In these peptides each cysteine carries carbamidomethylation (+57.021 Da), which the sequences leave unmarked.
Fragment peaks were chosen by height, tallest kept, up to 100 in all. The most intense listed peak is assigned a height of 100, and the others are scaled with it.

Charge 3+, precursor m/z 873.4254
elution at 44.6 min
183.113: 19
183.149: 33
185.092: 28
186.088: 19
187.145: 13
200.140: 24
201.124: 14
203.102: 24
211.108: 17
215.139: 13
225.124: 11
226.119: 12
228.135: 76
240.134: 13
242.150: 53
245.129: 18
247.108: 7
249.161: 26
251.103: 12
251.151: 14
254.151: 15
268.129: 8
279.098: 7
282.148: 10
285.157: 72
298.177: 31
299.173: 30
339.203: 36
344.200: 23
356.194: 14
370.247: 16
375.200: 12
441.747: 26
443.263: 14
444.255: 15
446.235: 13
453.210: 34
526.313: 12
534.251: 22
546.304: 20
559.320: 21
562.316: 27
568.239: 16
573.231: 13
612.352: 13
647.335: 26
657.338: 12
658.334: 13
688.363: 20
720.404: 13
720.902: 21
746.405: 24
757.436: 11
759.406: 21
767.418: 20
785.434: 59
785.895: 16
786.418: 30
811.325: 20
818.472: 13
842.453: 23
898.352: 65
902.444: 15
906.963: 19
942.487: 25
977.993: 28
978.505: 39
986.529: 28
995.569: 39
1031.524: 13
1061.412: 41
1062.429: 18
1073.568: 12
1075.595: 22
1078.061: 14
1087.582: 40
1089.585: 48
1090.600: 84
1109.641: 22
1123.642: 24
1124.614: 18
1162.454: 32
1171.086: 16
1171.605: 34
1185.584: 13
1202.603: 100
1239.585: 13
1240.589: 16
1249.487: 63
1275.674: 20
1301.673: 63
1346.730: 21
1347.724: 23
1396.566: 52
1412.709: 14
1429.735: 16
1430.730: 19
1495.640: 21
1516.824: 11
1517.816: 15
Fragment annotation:
mz,ion
453.210,y3 +YDR
568.239,y4 +D
811.325,y6 +NE
898.352,y7 +S
1061.412,y8 +Y
1162.454,y9 +T
1249.487,y10 +S
1396.566,y11 +F
1495.640,y12 +V
526.313,b4
785.434,b7 +STA
441.747,b8(2+) +P
995.569,b9 +I
1123.642,b10 +Q
562.316,b10(2+)
573.231,y9-NH3(2+)
767.418,b7-H2O
757.436,a7
339.203,internal-PIQ
Proposed sequence: KIHFSTAPIQVFSTYSNEDYDR (99%)
Modified residues: none
Monoisotopic mass: 2617.2449 Da
Share of listed intensity explained: 25%
Protein: Neurabin-2 (PPP1R9B, Q96SB3)
Residues: 448-469
Residues whose order the peaks leave open: K1-F4, S5-A7, N17-E18, Y20-R22

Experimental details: Species sampled: Homo sapiens. Sample conditions: material: in vitro kinase reaction (recombinant GST-HIF1a); treatment: kinase: PLK1 T210D (active). Proteolysis: trypsin. Precursors were fragmented using HCD; instrument: Q Exactive.